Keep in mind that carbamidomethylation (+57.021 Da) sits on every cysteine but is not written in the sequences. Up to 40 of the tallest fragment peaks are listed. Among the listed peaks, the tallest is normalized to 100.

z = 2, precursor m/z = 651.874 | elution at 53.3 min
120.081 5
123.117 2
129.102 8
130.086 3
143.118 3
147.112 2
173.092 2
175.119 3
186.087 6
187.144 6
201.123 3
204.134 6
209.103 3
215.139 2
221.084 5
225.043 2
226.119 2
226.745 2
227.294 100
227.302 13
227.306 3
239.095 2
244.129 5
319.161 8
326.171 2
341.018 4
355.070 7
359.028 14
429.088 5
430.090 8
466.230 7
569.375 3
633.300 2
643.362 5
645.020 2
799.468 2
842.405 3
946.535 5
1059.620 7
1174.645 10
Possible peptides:
1. KDINYVNPVIK - probable, 85%
Modifications: none
Formula: C60H99N15O17
Monoisotopic mass: 1301.7343 Da
Intensity explained: 17%
Cleavages seen: 4 of 10
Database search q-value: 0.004
Taxon: Homo sapiens
Specificity: one end was not made by the enzyme
Residues the ladder does not order: N4-I10
Annotated peaks:
ion	m/z
y1-H2O+	129.102
y1-NH3+	130.086
y1+	147.112
b2-H2O+	226.119
b2+	244.129
precursor-NH3++	643.362
y8+	946.535
y9+	1059.620
y10+	1174.645

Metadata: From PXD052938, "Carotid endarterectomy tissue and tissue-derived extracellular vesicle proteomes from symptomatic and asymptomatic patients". Organism: Homo sapiens. Enzyme used for proteolysis: trypsin. Instrument: Orbitrap Exploris 480 (fragmentation by HCD).